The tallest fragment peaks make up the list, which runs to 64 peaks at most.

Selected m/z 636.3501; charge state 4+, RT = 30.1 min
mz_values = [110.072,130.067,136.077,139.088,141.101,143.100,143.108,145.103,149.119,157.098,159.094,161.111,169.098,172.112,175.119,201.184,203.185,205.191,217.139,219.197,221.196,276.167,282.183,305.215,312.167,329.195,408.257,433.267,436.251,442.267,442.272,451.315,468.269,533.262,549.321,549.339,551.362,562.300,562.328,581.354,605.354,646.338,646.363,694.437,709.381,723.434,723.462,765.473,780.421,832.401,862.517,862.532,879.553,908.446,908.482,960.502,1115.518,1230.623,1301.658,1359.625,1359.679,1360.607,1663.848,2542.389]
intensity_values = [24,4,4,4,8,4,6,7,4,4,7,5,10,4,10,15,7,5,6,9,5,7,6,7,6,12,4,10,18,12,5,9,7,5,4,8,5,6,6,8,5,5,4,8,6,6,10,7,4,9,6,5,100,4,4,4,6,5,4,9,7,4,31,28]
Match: [iTRAQ8plex]-MIMATNRPDTLDPALLRPGR (confidence 90%)
PTMs: an iTRAQ 8-plex tag on the N-terminus
Chemical formula: C102[13C]7H188N33[15N]O31S2
Monoisotopic mass: 2541.3826 Da
Explained intensity: 46%
Species: Felis catus
Observed mass: 2541.371 Da
Order taken from the database: M3-D12, P13-R17, P18-G19
Assignments: 175.12 y1 +R; 329.20 y3 +PG; 879.55 y8; 436.25 b1 +[iTRAQ8plex]-M; 549.34 b2 +I; 1663.85 b12; 312.17 y3-NH3; 468.27 y4-NH3; 581.35 y5-NH3; 694.44 y6-NH3; 765.47 y7-NH3; 862.53 y8-NH3; 408.26 a1; 2542.39 parent; 282.18 internal PAL; 305.22 intact tag

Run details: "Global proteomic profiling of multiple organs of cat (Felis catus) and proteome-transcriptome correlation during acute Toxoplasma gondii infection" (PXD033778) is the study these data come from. Species of origin: Felis catus. Tissue lysed in urea/thiourea, trypsin digestion, 8-plex iTRAQ labelling, SCX into 20 fractions, nanoLC on C18, TripleTOF 5600 data-dependent acquisition. Cleavage enzyme: trypsin. Instrument of acquisition: TripleTOF 5600.